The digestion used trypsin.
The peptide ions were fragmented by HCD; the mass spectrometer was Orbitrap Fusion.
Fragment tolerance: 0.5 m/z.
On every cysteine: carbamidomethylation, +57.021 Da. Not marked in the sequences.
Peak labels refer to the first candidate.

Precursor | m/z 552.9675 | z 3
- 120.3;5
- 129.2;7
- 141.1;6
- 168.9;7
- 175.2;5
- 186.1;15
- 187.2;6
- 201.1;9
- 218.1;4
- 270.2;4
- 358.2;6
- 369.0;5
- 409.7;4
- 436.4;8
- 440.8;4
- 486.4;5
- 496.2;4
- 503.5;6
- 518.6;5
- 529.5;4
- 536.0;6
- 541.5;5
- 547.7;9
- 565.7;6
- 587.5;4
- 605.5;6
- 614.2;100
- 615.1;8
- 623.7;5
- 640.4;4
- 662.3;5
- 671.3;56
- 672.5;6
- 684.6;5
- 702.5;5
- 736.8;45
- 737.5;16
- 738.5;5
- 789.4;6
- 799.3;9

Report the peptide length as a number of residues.
The peptide is 15 residues long.

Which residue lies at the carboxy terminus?
Residue: arginine (R).

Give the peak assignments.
{"y1": 175.2, "b2": 186.1, "y8++": 486.4, "b10++": 536.0, "y5": 587.5, "y11++": 614.2, "y12++": 671.3, "y6": 702.5, "y13++": 736.8, "b8": 799.3}

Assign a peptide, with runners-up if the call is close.
ANMNPGTLRDVLSLR
Estimated probability: 99%